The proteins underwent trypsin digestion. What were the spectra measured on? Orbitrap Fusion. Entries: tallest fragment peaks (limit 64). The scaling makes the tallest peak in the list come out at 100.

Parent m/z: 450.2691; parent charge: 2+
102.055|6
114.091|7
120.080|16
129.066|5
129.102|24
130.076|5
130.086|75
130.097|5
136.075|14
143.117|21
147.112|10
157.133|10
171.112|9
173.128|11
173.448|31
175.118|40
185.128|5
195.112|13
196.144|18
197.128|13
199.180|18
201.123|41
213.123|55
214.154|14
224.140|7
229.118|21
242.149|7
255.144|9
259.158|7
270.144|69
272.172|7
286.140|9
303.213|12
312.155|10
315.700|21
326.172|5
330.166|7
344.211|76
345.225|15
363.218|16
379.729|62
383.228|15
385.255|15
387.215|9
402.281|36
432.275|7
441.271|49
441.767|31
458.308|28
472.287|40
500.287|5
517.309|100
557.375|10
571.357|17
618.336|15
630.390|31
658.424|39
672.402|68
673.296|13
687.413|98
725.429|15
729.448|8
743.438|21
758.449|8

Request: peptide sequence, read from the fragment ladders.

With m/z 450.2691 and charge 2+, the precursor has a neutral mass of 898.524 Da.

The y ions, taken from the C-terminus, build up from water plus a proton (19.018):
y1 175.118: +156.100 = R
y2 303.213: +128.095 = K
y3 402.281: +99.068 = V
y4 517.309: +115.028 = D
y5 630.390: +113.081 = L/I
y6 687.413: +57.023 = G
y7 758.449: +71.036 = A
Final y -> MH+: 141.08 = L/I with the terminal +27.99

b series, N-terminal residue first, counted from a proton (1.007):
b? 213.123: +212.116 = unidentified residues
b? 270.144: +57.021 = G
b? 383.228: +113.084 = L/I

The peptide matched here is (+27.99)-IAGLDVKR; its mass is calculated as 898.524 Da. Caveat: nothing in these steps tells L from I.

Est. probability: 0.90
Ion assignments: a(1) 114.091, int(AG) 129.066, int(GL-CO) 143.117, int(GL) 171.112, y(1) 175.118, a(2) 185.128, b(2)-H2O 195.112, int(LD-CO) 201.123, b(2) 213.123, int(LD) 229.118, a(3) 242.149, y(4)²⁺ 259.158, b(3) 270.144, int(GLD) 286.140, y(2) 303.213, y(5)²⁺ 315.700, y(6)²⁺ 344.211, y(7)²⁺ 379.729, b(4) 383.228, y(3)-NH3 385.255, y(3) 402.281, y(4)-NH3 500.287, y(4) 517.309, y(5) 630.390, y(6) 687.413, y(7) 758.449